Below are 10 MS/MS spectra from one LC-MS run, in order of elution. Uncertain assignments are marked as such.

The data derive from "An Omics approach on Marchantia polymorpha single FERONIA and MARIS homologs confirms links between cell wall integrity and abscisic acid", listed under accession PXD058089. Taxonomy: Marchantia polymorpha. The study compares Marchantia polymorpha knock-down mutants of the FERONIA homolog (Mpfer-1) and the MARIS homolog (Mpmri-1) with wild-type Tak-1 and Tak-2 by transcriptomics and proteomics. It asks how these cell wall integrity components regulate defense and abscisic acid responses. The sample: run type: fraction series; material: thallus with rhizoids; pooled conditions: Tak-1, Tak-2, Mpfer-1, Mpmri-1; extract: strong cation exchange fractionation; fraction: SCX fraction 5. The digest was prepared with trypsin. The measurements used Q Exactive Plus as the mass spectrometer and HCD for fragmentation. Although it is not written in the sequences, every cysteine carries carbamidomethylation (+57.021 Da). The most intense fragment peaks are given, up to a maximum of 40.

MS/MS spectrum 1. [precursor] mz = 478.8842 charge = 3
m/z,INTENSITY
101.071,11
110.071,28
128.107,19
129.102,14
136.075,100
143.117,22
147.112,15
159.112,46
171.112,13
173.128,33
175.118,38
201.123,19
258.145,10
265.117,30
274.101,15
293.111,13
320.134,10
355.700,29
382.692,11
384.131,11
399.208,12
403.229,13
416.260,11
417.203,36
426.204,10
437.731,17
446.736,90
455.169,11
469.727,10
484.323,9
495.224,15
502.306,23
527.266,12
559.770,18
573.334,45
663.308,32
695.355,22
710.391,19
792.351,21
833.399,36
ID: VTDGLSS[Phospho]PAQSHR
Certainty: very likely
Fragment ions:
- 101.07: immonium Q
- 110.07: immonium H
- 173.13: a2
- 175.12: y1
- 201.12: b2
- 382.69: y7-H3PO4++
- 399.21: y3
- 426.20: y8-H3PO4++
- 527.27: y4
- 695.36: y6

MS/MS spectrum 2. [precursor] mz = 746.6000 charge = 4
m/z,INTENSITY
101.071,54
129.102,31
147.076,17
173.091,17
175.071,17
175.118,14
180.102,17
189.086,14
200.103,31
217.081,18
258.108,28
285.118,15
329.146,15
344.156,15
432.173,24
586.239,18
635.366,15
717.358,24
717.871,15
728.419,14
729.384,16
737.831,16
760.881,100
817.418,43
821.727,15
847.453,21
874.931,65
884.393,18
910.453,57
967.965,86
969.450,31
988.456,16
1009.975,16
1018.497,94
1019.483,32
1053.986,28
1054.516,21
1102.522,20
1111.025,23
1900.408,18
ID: SSQEATSANATDADISGQSGKEPDSSVSKK isolated at M+1
Certainty: very likely
Fragment ions:
- 101.07: immonium Q
- 129.10: y1-H2O
- 147.08: a2
- 173.09: internal-AT
- 175.07: b2
- 189.09: internal-TS
- 217.08: internal-TD
- 258.11: internal-QE
- 285.12: b3-H2O
- 329.15: internal-QEA
- 344.16: internal-SANA
- 432.17: b4
- 586.24: b6-H2O
- 635.37: y6
- 717.36: y14++
- 760.88: y15++
- 817.42: y16++
- 847.45: y8
- 874.93: y17++
- 910.45: y18++
- 967.97: y19++
- 1009.98: y20-NH3++
- 1018.50: y20++
- 1102.52: y22-NH3++
- 1111.03: y22++

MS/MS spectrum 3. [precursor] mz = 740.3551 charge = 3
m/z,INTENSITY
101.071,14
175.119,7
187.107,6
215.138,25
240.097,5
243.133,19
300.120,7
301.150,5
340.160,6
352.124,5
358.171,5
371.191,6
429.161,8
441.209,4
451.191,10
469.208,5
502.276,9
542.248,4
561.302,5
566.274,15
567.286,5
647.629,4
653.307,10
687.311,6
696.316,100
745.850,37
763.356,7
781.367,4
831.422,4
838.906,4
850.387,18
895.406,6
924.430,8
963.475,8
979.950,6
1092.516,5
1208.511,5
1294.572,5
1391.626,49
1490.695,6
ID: IEQGNSVVPSDELSSDEKER isolated at M+1
Certainty: near certain
Fragment ions:
- 101.07: immonium Q
- 175.12: y1
- 187.11: internal-SV
- 215.14: a2
- 243.13: b2
- 300.12: internal-PSD
- 301.15: internal-NSV
- 358.17: internal-GNSV
- 371.19: b3
- 429.16: internal-PSDE
- 542.25: internal-PSDEL
- 561.30: y4
- 687.31: y12-H2O++
- 696.32: y12++
- 745.85: y13++
- 763.36: y6
- 838.91: y15++
- 850.39: y7
- 924.43: y17++
- 963.48: y8
- 979.95: y18-NH3++
- 1092.52: y9
- 1294.57: y11
- 1391.63: y12
- 1490.70: y13

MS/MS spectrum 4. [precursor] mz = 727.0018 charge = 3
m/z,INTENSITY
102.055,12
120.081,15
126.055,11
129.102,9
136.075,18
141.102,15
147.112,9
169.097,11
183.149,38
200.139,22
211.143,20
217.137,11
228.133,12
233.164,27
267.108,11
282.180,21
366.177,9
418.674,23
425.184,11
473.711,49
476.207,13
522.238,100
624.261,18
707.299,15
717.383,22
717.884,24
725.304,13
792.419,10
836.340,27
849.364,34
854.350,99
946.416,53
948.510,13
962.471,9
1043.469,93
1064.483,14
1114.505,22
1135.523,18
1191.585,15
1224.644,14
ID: HEVEETEPIAPPPMSEEEK isolated at M+1
Certainty: near certain
Fragment ions:
- 102.06: immonium E
- 129.10: y1-H2O
- 141.10: internal-AP-CO
- 147.11: y1
- 169.10: internal-AP
- 183.15: internal-PI-CO
- 211.14: internal-PI
- 267.11: b2
- 282.18: internal-PIA
- 366.18: b3
- 418.67: b7-H2O++
- 425.18: y7++
- 473.71: y8++
- 476.21: b8++
- 522.24: y9++
- 624.26: b5
- 707.30: b6-H2O
- 725.30: b6
- 836.34: b7-H2O
- 849.36: y7
- 854.35: b7
- 946.42: y8
- 1043.47: y9
- 1064.48: b9
- 1114.51: y10
- 1135.52: b10

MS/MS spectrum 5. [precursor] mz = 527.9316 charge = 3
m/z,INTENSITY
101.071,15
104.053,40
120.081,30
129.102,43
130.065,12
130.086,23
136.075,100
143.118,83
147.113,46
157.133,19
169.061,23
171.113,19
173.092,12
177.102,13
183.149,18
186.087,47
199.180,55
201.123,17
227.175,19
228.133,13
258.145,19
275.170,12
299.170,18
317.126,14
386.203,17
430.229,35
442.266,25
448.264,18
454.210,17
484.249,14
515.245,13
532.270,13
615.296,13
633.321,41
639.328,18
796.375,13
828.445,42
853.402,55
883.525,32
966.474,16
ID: GQLNAMLGYTQEQK isolated at M+1
Certainty: near certain
Fragment ions:
- 101.07: immonium Q
- 104.05: immonium M
- 129.10: y1-H2O
- 130.09: y1-NH3
- 136.08: immonium Y
- 143.12: internal-LG-CO
- 147.11: y1
- 169.06: b2-NH3
- 171.11: internal-LG
- 186.09: b2
- 228.13: internal-LN
- 258.15: y2-NH3
- 275.17: y2
- 299.17: b3
- 317.13: internal-NAM
- 386.20: y3-H2O
- 484.25: b5
- 515.25: y4-NH3
- 532.27: y4
- 615.30: b6
- 633.32: y5
- 796.38: y6
- 853.40: y7
- 966.47: y8

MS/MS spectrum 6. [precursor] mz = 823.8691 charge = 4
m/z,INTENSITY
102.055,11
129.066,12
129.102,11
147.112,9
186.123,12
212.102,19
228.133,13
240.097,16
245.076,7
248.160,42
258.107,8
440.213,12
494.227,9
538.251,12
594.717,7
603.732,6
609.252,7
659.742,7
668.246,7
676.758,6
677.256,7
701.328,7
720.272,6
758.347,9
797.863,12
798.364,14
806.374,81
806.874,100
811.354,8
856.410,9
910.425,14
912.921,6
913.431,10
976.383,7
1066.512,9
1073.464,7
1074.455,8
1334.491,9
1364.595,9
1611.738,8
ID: EQNDNHQQNDELNVPNLDVNHNVDMDTK isolated at M+3
Certainty: very likely
Fragment ions:
- 102.06: a1
- 129.10: y1-H2O
- 147.11: y1
- 212.10: internal-PN
- 228.13: internal-LN
- 240.10: b2-H2O
- 245.08: internal-DE
- 248.16: y2
- 258.11: b2
- 440.21: internal-PNLD
- 494.23: y4
- 609.25: y5
- 668.25: b11-NH3++
- 676.76: b11++
- 677.26: b11++ iso1
- 720.27: b6-H2O
- 797.86: y14-NH3++
- 798.36: y14-NH3++ iso1
- 806.37: y14++
- 806.87: y14++ iso1
- 912.92: y16++
- 976.38: b8-H2O
- 1073.46: y9
- 1334.49: b11-H2O
- 1611.74: y14

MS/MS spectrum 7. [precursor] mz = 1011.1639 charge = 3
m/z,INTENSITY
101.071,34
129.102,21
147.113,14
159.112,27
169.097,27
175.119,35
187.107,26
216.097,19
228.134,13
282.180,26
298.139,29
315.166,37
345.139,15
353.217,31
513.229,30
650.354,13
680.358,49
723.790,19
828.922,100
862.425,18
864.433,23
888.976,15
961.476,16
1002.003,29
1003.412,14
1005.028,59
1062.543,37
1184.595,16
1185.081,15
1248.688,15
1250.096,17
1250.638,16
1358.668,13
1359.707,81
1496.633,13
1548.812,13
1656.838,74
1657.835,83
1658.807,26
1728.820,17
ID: SVQSEMGGSSAPALAPAEPTVTVETEEAKR isolated at M+2
Certainty: very likely
Fragment ions:
- 101.07: immonium Q
- 159.11: a2
- 169.10: b2-H2O
- 175.12: y1
- 187.11: b2
- 216.10: internal-QS
- 228.13: internal-VQ
- 282.18: internal-PAL
- 298.14: b3-NH3
- 315.17: b3
- 345.14: internal-QSE
- 353.22: internal-APAL
- 513.23: b5-H2O
- 680.36: y12++
- 828.92: y15++
- 862.43: y7
- 864.43: y16++
- 1003.41: b11-H2O
- 1005.03: y19++
- 1062.54: y9
- 1184.60: y24++
- 1359.71: y12
- 1656.84: y15
- 1657.84: y15 iso1

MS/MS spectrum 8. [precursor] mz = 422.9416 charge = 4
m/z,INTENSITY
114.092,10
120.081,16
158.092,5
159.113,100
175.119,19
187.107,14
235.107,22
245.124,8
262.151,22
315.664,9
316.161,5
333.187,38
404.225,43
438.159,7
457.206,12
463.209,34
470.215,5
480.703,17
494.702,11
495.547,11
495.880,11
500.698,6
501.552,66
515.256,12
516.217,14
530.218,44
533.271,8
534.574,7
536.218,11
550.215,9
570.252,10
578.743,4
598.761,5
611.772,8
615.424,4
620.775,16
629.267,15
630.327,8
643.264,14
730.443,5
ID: SVDFTAESLAPEAASR, carrying a calcium ion in place of two protons (+37.947 Da) at an undetermined site
Certainty: very likely
Fragment ions:
- 120.08: immonium F
- 158.09: y1-NH3
- 159.11: a2
- 175.12: y1
- 187.11: b2
- 245.12: y2-NH3
- 262.15: y2
- 315.66: y6++
- 316.16: y3-NH3
- 333.19: y3
- 404.23: y4
- 515.26: y5-H2O
- 533.27: y5
- 570.25: y11++
- 611.77: y12-H2O++
- 620.78: y12++

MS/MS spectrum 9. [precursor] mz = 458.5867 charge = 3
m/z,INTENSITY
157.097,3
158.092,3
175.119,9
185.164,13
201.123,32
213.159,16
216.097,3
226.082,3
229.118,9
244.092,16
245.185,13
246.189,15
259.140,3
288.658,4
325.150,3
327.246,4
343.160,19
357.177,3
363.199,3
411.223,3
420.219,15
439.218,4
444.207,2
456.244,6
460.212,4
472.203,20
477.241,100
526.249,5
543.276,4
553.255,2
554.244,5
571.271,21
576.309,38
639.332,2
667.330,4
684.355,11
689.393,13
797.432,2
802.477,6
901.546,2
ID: DLNEVILVGGSTR isolated at M+1
Certainty: near certain
Fragment ions:
- 157.10: internal-VG
- 158.09: y1-NH3
- 175.12: y1
- 185.16: internal-VI-CO
- 201.12: a2
- 213.16: internal-VI
- 216.10: internal-NE-CO
- 226.08: internal-NE-H2O
- 229.12: b2
- 244.09: internal-NE
- 259.14: y2-NH3
- 288.66: y6++
- 325.15: b3-H2O
- 343.16: b3
- 357.18: internal-LNE
- 363.20: y3
- 420.22: y4
- 444.21: a4
- 456.24: internal-LNEV
- 460.21: y5-NH3
- 472.20: b4
- 477.24: y5
- 543.28: a5
- 553.26: b5-H2O
- 554.24: b5-NH3
- 571.27: b5
- 576.31: y6
- 667.33: b6-NH3
- 684.36: b6
- 689.39: y7
- 797.43: b7
- 802.48: y8
- 901.55: y9

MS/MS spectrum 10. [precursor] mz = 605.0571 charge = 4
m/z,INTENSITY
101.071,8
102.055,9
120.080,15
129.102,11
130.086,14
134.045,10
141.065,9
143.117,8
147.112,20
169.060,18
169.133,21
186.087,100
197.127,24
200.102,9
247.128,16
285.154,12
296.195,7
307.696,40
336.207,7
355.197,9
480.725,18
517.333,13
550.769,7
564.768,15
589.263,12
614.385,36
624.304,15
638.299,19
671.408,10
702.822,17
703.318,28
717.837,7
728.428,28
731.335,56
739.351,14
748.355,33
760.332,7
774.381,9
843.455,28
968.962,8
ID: ANVPVVQVDPAFEGLDGGPGSLIK, carrying a calcium ion in place of two protons (+37.947 Da) at an undetermined site
Certainty: toss-up
Fragment ions:
- 101.07: immonium Q
- 102.06: immonium E
- 120.08: immonium F
- 129.10: y1-H2O
- 130.09: y1-NH3
- 147.11: y1
- 169.06: b2-NH3
- 169.13: internal-VP-CO
- 186.09: b2
- 197.13: internal-VP
- 285.15: b3
- 296.20: internal-VPV
- 307.70: y6++
- 336.21: y7++
- 355.20: internal-PGSL
- 517.33: y5
- 614.39: y6
- 671.41: y7
- 728.43: y8
- 843.46: y9
- 968.96: y19++